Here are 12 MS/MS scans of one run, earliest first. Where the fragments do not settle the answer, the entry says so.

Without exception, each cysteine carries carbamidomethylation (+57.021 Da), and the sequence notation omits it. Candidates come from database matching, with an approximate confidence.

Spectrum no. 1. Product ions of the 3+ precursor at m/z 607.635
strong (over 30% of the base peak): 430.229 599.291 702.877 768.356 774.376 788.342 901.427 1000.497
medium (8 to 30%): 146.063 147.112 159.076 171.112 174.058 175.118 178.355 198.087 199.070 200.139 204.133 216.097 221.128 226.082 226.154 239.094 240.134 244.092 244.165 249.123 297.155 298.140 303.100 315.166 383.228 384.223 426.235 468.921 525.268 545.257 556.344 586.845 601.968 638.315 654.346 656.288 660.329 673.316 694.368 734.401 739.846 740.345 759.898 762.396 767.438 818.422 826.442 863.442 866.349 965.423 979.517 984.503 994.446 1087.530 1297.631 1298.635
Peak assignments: 147.112 [y1+], 244.165 [y2+], 556.344 [y5+], 767.438 [y7+], 384.223 [y7++], 979.517 [y9+], 654.346 [y12++], 702.877 [y13++], 468.921 [y13+++], 759.898 [y14++], 174.058 [b1+], 303.100 [b2+], 226.154 [y2-H2O+], 694.368 [y13-NH3++], 146.063 [a1+], 298.140 [int(PAE)], 426.235 [int(PAEK)], 638.315 [int(PAEKPD)]
Proposed sequence: [+42.0106]-MENPAEKPDPNPSKPK 0.99
Cleavages seen: 9 of 15
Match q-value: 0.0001

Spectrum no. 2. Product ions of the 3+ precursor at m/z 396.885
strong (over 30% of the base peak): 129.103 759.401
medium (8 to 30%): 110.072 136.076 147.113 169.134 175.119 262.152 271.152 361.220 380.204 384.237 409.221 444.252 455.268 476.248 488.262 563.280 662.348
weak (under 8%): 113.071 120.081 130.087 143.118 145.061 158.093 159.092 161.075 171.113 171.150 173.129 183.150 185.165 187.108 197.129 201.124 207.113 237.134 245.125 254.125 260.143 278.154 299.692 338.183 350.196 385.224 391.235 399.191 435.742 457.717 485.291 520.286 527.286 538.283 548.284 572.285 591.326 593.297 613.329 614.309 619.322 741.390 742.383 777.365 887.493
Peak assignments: 175.119 [y1+], 262.152 [y2+], 361.220 [y3+], 476.248 [y4+], 563.280 [y5+], 662.348 [y6+], 759.401 [y7+], 380.204 [y7++], 887.493 [y8+], 444.252 [y8++], 538.283 [y10++], 171.113 [b2+], 158.093 [y1-NH3+], 245.125 [y2-NH3+], 741.390 [y7-H2O+], 435.742 [y8-NH3++], 207.113 [b4-NH3++], 143.118 [a2+], 169.134 [int(PV-CO)], 187.108 [int(VS)], 197.129 [int(PV)], 260.143 [int(MK)], 399.191 [int(PVSD)]
Proposed sequence: LGMKPVSDVSR 0.99
Cleavages seen: 10 of 10
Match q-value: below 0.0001

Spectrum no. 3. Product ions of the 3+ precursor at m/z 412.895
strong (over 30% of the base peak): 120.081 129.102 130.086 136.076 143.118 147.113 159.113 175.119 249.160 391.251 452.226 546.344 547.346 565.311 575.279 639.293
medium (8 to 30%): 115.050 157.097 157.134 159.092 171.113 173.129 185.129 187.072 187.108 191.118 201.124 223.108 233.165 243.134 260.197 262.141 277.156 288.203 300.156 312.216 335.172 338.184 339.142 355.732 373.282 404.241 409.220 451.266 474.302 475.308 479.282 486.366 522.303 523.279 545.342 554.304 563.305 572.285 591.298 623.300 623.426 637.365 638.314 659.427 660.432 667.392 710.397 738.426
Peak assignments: 175.119 [y1+], 288.203 [y2+], 554.304 [y4+], 667.392 [y5+], 738.426 [y6+], 171.113 [b2+], 143.118 [a2+]
Proposed sequence: VAAEQALEHLR 0.90
Cleavages seen: 6 of 10
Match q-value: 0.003

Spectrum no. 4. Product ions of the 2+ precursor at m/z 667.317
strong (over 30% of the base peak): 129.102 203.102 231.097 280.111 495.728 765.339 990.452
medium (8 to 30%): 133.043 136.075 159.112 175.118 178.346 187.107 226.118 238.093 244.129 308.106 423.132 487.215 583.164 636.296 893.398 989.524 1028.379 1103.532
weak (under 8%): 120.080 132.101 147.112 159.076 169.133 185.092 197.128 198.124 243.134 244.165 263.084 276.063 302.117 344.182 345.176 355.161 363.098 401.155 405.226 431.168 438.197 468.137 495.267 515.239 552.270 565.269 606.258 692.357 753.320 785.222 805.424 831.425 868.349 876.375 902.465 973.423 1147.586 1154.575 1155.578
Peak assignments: 175.118 [y1+], 405.226 [y3+], 636.296 [y5+], 765.339 [y6+], 893.398 [y7+], 990.452 [y8+], 495.728 [y8++], 1103.532 [y9+], 552.270 [y9++], 231.097 [b2+], 344.182 [b3+], 876.375 [y7-NH3+], 438.197 [y7-H2O++], 973.423 [y8-NH3+], 487.215 [y8-NH3++], 203.102 [a2+], 198.124 [int(PQ-CO)], 226.118 [int(PQ)], 243.134 [int(EL)], 355.161 [int(PQE)], 133.043 [immonium C(cam)]
Proposed sequence: TELPQEACMVR 0.99
Cleavages seen: 7 of 10
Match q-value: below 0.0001

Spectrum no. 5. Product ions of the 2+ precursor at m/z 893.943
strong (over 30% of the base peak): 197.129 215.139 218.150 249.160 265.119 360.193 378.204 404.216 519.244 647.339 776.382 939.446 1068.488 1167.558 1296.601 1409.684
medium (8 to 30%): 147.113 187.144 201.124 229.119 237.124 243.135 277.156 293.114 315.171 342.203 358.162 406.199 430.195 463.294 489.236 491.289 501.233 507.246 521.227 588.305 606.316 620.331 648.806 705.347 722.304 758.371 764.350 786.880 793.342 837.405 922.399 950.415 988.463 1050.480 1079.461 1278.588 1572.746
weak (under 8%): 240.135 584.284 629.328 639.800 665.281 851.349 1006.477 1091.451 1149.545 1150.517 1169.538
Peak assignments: 147.113 [y1+], 218.150 [y2+], 404.216 [y4+], 519.244 [y5+], 647.339 [y6+], 776.382 [y7+], 939.446 [y8+], 1068.488 [y9+], 1167.558 [y10+], 584.284 [y10++], 1296.601 [y11+], 648.806 [y11++], 1409.684 [y12+], 705.347 [y12++], 1572.746 [y13+], 786.880 [y13++], 837.405 [y14++], 215.139 [b2+], 378.204 [b3+], 491.289 [b4+], 620.331 [b5+], 201.124 [y2-NH3+], 501.233 [y5-H2O+], 629.328 [y6-H2O+], 758.371 [y7-H2O+], 1050.480 [y9-H2O+], 1149.545 [y10-H2O+], 1278.588 [y11-H2O+], 639.800 [y11-H2O++], 197.129 [b2-H2O+], 360.193 [b3-H2O+], 187.144 [a2+], 463.294 [a4+], 229.119 [int(EV)], 237.124 [int(TY-CO)], 243.135 [int(LE)], 249.160 [int(YL-CO)], 265.119 [int(TY)], 277.156 [int(YL)], 293.114 [int(EY)], 342.203 [int(LEV)], 358.162 [int(EVE)], 406.199 [int(YLE)], 430.195 [int(EKDG)], 507.246 [int(TYLE)], 521.227 [int(EVEY)]
Proposed sequence: ITYLEVEYEKDGEAK 0.99
Cleavages seen: 13 of 14
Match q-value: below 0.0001

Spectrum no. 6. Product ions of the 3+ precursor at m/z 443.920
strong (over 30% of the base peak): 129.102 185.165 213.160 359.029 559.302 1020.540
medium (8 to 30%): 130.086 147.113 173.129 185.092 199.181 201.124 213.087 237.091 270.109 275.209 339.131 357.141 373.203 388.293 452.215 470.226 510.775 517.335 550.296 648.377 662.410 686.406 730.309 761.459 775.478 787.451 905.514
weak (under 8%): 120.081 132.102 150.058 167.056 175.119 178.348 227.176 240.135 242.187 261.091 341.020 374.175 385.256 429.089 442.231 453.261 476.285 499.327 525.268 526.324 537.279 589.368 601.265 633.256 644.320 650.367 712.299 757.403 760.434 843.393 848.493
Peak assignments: 147.113 [y1+], 275.209 [y2+], 388.293 [y3+], 517.335 [y4+], 648.377 [y5+], 761.459 [y6+], 848.493 [y7+], 905.514 [y8+], 453.261 [y8++], 1020.540 [y9+], 510.775 [y9++], 559.302 [y10++], 373.203 [y10+++], 213.160 [b2+], 129.102 [y1-H2O+], 130.086 [y1-NH3+], 499.327 [y4-H2O+], 550.296 [y10-H2O++], 185.165 [a2+], 173.129 [int(SL-CO)], 185.092 [int(PD-CO)], 201.124 [int(SL)], 213.087 [int(PD)], 242.187 [int(IK)], 261.091 [int(ME)], 270.109 [int(PDG)], 357.141 [int(PDGS)], 374.175 [int(LME)], 470.226 [int(PDGSL)], 601.265 [int(PDGSLM)]
Proposed sequence: VLPDGSLMEIKK 0.99
Cleavages seen: 10 of 11
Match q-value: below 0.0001

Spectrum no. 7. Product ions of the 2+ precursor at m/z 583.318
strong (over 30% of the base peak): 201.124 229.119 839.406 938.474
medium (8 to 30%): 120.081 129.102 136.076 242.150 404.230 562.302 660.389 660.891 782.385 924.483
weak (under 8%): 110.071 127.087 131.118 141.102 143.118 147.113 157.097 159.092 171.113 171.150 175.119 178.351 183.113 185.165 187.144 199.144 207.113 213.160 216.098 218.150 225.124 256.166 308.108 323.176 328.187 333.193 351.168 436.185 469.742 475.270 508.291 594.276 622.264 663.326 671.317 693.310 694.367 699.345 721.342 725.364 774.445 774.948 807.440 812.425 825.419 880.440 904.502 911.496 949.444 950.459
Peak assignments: 147.113 [y1+], 333.193 [y2+], 825.419 [y6+], 924.483 [y7+], 242.150 [b2+], 129.102 [y1-H2O+], 225.124 [b2-NH3+], 136.076 [immonium Y], 159.092 [immonium W]
Proposed sequence: LQVETYVWK 0.90
Cleavages seen: 4 of 8
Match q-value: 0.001
Another precursor seems to contribute: DIVGGYSAWAK (2+, m/z 583.80): 218.150 [y2+], 229.119 [b2+], 328.187 [b3+], 404.230 [y3+], 475.270 [y4+], 562.302 [y5+], 725.364 [y6+], 782.385 [y7+], 839.406 [y8+], 938.474 [y9+], 949.444 [b9+]

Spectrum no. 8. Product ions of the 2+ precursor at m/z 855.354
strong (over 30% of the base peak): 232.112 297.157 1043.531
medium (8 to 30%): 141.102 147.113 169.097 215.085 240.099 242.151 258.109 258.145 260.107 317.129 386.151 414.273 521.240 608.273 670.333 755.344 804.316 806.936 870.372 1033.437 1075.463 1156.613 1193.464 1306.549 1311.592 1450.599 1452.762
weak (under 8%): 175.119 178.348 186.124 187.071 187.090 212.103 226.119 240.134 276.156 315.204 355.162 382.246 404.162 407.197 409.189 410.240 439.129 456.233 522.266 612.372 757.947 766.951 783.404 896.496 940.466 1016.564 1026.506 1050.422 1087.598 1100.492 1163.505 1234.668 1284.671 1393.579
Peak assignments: 147.113 [y1+], 276.156 [y2+], 407.197 [y3+], 521.240 [y4+], 608.273 [y5+], 755.344 [y6+], 870.372 [y7+], 1033.437 [y8+], 1193.464 [y9+], 1306.549 [y10+], 1393.579 [y11+], 1450.599 [y12+], 260.107 [b2+], 317.129 [b3+], 404.162 [b4+], 258.145 [y2-H2O+], 386.151 [b4-H2O+], 232.112 [a2+], 439.129 [int(CYD)]
Proposed sequence: CVGSLCYDFSNMEK 0.99
Cleavages seen: 12 of 13
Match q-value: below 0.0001

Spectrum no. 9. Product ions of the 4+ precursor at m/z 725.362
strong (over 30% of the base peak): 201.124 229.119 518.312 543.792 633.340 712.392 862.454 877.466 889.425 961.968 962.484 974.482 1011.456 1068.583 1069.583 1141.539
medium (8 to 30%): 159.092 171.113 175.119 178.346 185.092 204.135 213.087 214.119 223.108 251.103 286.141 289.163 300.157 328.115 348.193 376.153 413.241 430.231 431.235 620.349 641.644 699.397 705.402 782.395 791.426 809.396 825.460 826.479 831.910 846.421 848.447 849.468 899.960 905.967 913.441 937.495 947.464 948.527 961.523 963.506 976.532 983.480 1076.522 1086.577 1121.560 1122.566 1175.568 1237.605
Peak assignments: 175.119 [y1+], 289.163 [y2+], 1141.539 [y10+], 831.910 [y15++], 913.441 [y16++], 961.968 [y17++], 641.644 [y17+++], 633.340 [b5+], 877.466 [b7+], 976.532 [b8+], 1076.522 [y19-NH3++], 712.392 [b6-H2O+], 430.231 [b7-H2O++], 849.468 [a7+], 376.153 [int(PYD)]
Proposed sequence: RAELYPFVPYDVVAHPYASGVYDNR 0.90
Cleavages seen: 8 of 24
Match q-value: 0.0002

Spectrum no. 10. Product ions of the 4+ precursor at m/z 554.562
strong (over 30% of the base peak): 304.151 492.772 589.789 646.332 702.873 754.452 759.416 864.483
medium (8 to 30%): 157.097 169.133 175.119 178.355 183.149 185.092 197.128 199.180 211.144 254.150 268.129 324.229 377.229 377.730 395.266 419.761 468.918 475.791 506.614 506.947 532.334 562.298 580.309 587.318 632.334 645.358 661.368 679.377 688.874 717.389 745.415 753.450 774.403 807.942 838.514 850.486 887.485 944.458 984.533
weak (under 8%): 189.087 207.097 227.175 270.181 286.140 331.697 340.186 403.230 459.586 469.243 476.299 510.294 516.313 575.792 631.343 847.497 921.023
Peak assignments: 207.097 [y2+], 304.151 [y3+], 944.458 [b8+], 589.789 [b10++], 646.332 [b11++], 702.873 [b12++], 468.918 [b12+++], 759.416 [b13++], 506.614 [b13+++], 807.942 [b14++], 864.483 [b15++], 921.023 [b16++], 189.087 [y2-H2O+], 286.140 [y3-H2O+], 324.229 [int(ILP)], 395.266 [int(PLLA)], 506.947 [b13+++ iso1]
Proposed sequence: LEDHQAHLPHLILPLLAPST 0.99
Cleavages seen: 10 of 19
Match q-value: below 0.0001
Another precursor seems to contribute: HVELTVPLEELIDR (3+, m/z 554.97): 175.119 [y1+], 403.230 [y3+], 516.313 [y4+], 580.309 [b5+], 645.358 [y5+], 679.377 [b6+], 774.403 [y6+], 887.485 [y7+], 984.533 [y8+]

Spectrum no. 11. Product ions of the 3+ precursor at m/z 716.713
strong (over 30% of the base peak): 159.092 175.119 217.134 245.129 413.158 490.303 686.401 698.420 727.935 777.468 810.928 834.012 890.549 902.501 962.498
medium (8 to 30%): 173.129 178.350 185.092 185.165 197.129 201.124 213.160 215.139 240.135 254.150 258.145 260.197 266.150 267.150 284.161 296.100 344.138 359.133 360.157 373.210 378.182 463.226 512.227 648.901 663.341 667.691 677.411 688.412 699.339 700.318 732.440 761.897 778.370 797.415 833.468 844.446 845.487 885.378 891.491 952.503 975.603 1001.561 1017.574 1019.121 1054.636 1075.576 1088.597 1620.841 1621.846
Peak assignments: 260.197 [y2+], 1017.574 [y9+], 1620.841 [y14+], 810.928 [y14++], 952.503 [y17++], 667.691 [y18+++], 245.129 [b2+], 217.134 [a2+], 1621.846 [y14+ iso1]
Proposed sequence: FPPSVPFDMLSHVYTAVLK 0.60

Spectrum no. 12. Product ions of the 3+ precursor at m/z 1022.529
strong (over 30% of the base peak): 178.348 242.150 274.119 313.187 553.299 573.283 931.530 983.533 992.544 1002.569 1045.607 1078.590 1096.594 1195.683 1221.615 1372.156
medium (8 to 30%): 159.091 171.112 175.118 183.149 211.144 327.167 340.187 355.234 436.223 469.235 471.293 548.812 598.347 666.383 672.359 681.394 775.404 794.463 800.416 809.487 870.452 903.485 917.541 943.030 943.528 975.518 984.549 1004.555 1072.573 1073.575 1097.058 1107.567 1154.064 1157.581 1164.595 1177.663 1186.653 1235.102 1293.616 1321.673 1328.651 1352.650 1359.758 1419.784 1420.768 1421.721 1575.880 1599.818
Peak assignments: 553.299 [y5+], 666.383 [y6+], 992.544 [y9+], 1107.567 [y10+], 1164.595 [y11+], 1221.615 [y12+], 1352.650 [y13+], 274.119 [b2+], 870.452 [b8+], 983.533 [b9+], 548.812 [b10++], 1195.683 [b11+], 598.347 [b11++], 975.518 [y9-NH3+], 313.187 [int(KPS)], 327.167 [int(PTQ)], 159.091 [immonium W]
Proposed sequence: SWLKPSGNILVLFEEMGGDPTQISFATK 0.90
Cleavages seen: 12 of 27
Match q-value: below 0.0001

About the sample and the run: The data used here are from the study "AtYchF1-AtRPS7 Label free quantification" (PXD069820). Organism(s): Arabidopsis thaliana. Total protein from 11-day-old whole seedlings, chloroform-methanol precipitation, urea lysis, DTT/iodoacetamide, overnight tryptic digestion, C18 desalting; label-free LC-MS/MS on an Orbitrap Fusion Lumos. Sample conditions: material: whole seedlings; time: 11 days old. The digestion used trypsin. Acquisition details: instrument Orbitrap Fusion Lumos, fragmentation HCD.